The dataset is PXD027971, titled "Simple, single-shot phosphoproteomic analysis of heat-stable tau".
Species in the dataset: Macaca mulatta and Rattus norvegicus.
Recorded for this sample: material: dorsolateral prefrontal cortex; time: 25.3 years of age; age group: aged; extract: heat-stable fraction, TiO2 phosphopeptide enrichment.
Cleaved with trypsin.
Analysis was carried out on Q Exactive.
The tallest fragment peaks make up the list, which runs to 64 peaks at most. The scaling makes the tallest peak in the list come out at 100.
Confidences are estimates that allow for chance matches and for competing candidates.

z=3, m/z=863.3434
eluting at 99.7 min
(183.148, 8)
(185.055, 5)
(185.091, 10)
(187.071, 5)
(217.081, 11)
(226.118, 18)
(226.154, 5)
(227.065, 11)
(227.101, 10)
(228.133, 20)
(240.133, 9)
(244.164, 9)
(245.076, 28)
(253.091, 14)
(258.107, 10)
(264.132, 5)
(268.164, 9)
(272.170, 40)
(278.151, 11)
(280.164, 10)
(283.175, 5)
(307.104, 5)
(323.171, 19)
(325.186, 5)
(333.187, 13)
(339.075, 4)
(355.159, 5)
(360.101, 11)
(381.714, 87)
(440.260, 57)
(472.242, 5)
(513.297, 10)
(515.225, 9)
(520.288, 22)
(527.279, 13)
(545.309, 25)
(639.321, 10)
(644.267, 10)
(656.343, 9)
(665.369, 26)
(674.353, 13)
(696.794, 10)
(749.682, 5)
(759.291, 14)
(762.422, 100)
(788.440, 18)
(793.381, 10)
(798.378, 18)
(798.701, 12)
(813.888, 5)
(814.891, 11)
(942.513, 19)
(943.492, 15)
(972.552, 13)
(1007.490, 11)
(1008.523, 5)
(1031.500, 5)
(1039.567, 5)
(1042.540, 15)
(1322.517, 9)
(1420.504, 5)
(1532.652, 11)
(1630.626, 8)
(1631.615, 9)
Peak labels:
228.133	int GGL
253.091	b2
323.171	int PPQ
333.187	y6^2
381.714	y7^2
440.260	y4
515.225	b4
644.267	b5
665.369	y6
759.291	b6
762.422	y7
972.552	y9
What it could be:
- HDYVEDS(ph)S(ph)EGGLS(ph)PLPPQPPAR - 80%
Measured neutral mass: 2587.008 Da